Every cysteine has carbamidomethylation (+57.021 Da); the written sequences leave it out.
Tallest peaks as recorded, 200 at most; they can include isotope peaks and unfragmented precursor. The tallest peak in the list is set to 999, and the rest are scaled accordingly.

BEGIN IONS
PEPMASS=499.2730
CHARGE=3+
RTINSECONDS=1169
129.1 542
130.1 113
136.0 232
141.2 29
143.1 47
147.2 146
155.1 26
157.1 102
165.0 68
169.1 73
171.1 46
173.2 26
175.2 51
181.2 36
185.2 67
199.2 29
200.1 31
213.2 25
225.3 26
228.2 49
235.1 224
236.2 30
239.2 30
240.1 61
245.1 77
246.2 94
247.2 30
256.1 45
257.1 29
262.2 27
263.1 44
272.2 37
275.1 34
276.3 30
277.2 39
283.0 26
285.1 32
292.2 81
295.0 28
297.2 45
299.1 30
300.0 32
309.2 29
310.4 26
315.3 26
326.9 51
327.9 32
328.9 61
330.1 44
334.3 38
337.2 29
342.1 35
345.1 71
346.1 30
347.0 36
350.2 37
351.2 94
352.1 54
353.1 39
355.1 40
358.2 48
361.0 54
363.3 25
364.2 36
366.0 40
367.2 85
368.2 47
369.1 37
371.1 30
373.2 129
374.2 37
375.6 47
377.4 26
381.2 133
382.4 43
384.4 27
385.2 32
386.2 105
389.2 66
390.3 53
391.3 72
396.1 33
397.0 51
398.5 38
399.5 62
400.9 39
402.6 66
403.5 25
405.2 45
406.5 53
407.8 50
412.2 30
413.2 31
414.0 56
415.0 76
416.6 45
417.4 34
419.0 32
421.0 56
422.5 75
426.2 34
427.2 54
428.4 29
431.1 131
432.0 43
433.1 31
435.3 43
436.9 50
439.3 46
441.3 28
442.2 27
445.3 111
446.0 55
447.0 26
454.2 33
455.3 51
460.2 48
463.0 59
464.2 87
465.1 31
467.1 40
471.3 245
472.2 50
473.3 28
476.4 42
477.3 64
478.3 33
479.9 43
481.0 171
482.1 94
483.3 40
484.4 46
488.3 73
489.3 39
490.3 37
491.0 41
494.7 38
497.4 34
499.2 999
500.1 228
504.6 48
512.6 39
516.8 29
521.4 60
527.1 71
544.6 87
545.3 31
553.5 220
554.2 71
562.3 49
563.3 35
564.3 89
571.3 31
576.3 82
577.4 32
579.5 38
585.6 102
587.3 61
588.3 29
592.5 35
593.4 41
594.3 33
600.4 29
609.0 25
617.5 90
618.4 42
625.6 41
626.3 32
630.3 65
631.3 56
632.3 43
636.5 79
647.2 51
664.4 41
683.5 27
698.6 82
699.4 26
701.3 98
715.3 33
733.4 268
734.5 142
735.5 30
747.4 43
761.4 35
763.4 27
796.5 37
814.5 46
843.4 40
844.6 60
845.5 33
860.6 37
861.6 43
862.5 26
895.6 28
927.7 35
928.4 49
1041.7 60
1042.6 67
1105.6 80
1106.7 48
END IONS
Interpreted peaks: 147.2: y1, 246.2: y2, 345.1: y3, 579.5: y5, 636.5: y6, 733.4: y7, 367.2: y7++, 861.6: y8, 1105.6: y10, 553.5: y10++, 263.1: b2, 391.3: b3, 488.3: b4, 763.4: b6, 860.6: b7, 576.3: b10++, 129.1: y1-H2O, 228.2: y2-H2O, 471.3: b4-NH3, 235.1: a2, 373.2: b3-H2O or b6-H2O++, 431.1: b7++ or y8++, 136.0: immonium Y, 472.2: b4-NH3 M+1, 734.5: y7 M+1, 862.5: y8 M+1, 1106.7: y10 M+1
ID: VYKPM(ox)QPGPHVVK, near certain
Chemical formula: C69H110N18O17S
Backbone bonds with an ion: 10 of 12
Organism: Homo sapiens
Termini: one end was not made by the enzyme
Residues the ladder does not order: V1-Y2, P9-H10

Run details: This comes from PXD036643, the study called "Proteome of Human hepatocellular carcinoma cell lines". Origin (species): Homo sapiens. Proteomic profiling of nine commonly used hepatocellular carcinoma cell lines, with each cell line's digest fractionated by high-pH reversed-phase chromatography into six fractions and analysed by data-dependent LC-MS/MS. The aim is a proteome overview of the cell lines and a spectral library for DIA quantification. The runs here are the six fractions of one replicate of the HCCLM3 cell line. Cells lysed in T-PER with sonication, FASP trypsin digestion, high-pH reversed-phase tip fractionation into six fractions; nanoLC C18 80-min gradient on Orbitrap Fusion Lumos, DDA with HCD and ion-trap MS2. Experimental condition: run type: fraction series; strain: HCCLM3; material: cultured cells; health: hepatocellular carcinoma; medium: DMEM with 10% fetal bovine serum; extract: whole-cell lysate tryptic peptides, high-pH reversed-phase fractionated; fraction: 5. Protein digestion was performed with trypsin. MS/MS fragmentation: HCD. The fragment scans are low resolution (about ±0.5 m/z).